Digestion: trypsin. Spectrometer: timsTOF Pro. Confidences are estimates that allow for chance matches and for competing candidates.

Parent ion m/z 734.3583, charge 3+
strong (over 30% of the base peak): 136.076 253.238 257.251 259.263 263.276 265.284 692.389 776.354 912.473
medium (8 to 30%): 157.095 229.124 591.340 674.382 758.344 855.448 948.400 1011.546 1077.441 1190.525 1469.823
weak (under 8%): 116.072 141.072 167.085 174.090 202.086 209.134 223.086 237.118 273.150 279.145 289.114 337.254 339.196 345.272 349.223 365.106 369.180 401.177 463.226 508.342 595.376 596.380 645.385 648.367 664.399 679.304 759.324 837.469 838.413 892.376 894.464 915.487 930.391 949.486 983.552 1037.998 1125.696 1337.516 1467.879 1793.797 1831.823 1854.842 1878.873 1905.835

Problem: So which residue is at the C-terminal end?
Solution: Residue: arginine (R).

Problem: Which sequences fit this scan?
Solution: [+304.2071]-GTQTYGVLEGDPSESNSR
Probability correct: 99%

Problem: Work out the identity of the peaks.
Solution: 463.23 is y4 | 679.30 is y6 | 776.35 is y7 | 948.40 is y9 | 1077.44 is y10 | 1190.53 is y11 | 591.34 is b3 | 692.39 is b4 | 855.45 is b5 | 912.47 is b6 | 1011.55 is b7 | 758.34 is y7-H2O | 759.32 is y7-NH3 | 930.39 is y9-H2O | 674.38 is b4-H2O | 894.46 is b6-H2O | 983.55 is a7 | 157.10 is internal GV | 289.11 is internal SNS | 136.08 is immonium Y

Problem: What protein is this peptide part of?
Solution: DNA mismatch repair protein (Msh6, A0A9J7JJD7), residues 518 to 535; the same sequence is also encoded elsewhere (other genes: 1).

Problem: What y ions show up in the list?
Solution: y4, y6, y7, y9, y10 and y11.

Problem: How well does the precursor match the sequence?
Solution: m/z (calc) = 734.3596; error = -1.7 ppm.